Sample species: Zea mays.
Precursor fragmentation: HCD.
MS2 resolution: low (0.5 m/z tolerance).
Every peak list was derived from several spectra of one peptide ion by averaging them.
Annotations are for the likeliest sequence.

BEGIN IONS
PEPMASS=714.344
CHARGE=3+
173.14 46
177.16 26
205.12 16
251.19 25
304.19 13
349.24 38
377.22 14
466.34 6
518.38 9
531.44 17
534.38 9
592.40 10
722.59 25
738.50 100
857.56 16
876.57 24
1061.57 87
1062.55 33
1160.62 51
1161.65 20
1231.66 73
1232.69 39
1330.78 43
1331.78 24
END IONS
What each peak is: y(6) at 738.50; y(9) +GEH at 1061.57; y(9)++ at 531.44; y(10) +V at 1160.62; y(11) +A at 1231.66; y(12) +V at 1330.78; y(13)++ +I at 722.59; b(2) +N(deam)G at 173.14; y(7)-H2O at 857.56; a(4) at 349.24; b(4) or y(3) at 377.22; y(9) 13C at 1062.55; y(10) 13C at 1161.65; y(11) 13C at 1232.69; y(12) 13C at 1331.78
Plausible peptides:
1. N(deam)GGFSYAIVAVGEHPYTETK [90%]
Chemical formula: C97H141N23O32
Calculated mass: 2140.0113 Da